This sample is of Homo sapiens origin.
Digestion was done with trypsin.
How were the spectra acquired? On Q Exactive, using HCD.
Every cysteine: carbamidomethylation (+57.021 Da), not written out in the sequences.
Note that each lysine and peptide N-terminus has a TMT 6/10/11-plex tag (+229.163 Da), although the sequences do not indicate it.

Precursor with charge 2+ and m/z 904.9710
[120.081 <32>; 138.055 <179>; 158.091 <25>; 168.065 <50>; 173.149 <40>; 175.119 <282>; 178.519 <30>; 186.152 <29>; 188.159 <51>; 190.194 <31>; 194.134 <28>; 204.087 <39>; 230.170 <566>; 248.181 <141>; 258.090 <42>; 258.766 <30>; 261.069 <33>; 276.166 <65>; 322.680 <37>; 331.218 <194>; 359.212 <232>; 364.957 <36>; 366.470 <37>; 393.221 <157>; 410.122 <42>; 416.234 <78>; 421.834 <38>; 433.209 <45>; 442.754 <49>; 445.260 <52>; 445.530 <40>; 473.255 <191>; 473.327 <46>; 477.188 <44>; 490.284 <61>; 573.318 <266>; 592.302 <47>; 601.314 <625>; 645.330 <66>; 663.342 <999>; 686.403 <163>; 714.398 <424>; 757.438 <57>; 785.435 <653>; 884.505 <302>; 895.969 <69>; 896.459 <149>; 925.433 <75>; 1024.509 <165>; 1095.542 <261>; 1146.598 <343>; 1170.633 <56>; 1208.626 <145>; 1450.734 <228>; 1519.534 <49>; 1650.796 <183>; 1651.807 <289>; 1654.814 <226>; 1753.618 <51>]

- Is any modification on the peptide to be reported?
  No modifications to list.

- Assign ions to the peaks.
  120.081 -> imm F; 158.091 -> y1-NH3; 175.119 -> y1; 230.170 -> tag ion; 276.166 -> y2; 331.218 -> a1; 359.212 -> b1; 416.234 -> b2; 433.209 -> int. AVFD; 445.260 -> a3; 473.255 -> b3; 573.318 -> a4; 592.302 -> y5; 601.314 -> b4; 645.330 -> y6-H2O; 663.342 -> y6; 686.403 -> a5; 714.398 -> b5; 757.438 -> a6; 785.435 -> b6; 884.505 -> b7; 895.969 -> parent-H2O²⁺; 896.459 -> parent-NH3²⁺; 925.433 -> y8; 1024.509 -> y9; 1095.542 -> y10; 1146.598 -> b9; 1208.626 -> y11; 1450.734 -> y14

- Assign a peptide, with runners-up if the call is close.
  EGGQIAVFDATNTTR - confident, 99%

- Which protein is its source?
  6-phosphofructo-2-kinase/fructose-2,6-bisphosphatase 3 (PFKFB3, Q16875), residues 117 to 131.

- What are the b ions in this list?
  b1, b2, b3, b4, b5, b6, b7 and b9.